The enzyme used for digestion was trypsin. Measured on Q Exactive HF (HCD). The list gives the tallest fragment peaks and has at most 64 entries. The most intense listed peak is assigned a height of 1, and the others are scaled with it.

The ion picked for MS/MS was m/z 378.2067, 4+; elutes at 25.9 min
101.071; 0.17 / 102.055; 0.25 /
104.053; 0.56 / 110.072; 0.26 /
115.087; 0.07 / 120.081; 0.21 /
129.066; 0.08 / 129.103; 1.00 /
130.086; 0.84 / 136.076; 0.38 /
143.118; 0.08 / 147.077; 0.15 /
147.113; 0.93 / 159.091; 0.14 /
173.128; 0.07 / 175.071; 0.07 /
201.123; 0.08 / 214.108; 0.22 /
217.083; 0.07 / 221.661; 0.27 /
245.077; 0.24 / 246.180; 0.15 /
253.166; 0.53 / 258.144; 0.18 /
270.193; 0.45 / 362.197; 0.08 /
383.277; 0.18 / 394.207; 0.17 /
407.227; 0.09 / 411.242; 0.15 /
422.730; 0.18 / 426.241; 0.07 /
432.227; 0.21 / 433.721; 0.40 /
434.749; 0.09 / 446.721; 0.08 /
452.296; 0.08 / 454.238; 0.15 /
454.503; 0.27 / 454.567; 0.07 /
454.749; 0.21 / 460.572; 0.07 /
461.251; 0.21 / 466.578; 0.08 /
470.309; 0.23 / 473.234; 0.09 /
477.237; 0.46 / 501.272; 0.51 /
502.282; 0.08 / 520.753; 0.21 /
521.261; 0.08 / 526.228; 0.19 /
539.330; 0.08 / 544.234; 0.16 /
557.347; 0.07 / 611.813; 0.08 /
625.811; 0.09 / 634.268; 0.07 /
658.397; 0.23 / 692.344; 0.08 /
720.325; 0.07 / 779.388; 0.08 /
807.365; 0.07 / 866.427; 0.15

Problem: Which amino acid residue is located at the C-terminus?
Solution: Lysine, i.e. K.

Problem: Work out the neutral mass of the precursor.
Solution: 1508.798 Da. Working: subtract the proton mass 1.00728 from the m/z, then multiply by 4.

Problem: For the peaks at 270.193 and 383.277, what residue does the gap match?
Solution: The spacing of 113.084 matches leucine or isoleucine (L/I), whose residue mass is 113.084.

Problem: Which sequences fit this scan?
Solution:
1. IRLSSSSSREPYK (very strong, 99%)

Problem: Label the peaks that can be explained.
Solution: imm E (102.055) | y1-H2O (129.103) | y1-NH3 (130.086) | imm Y (136.076) | y2-NH3^2 (147.077) | y1 (147.113) | b2-NH3 (253.166) | b2 (270.193) | b3 (383.277) | y3 (407.227) | y7^2 (433.721) | b4-H2O (452.296) | b4 (470.309) | y8^2 (477.237) | y9^2 (520.753) | b5-H2O (539.330) | y11-H2O^2 (611.813) | y7 (866.427)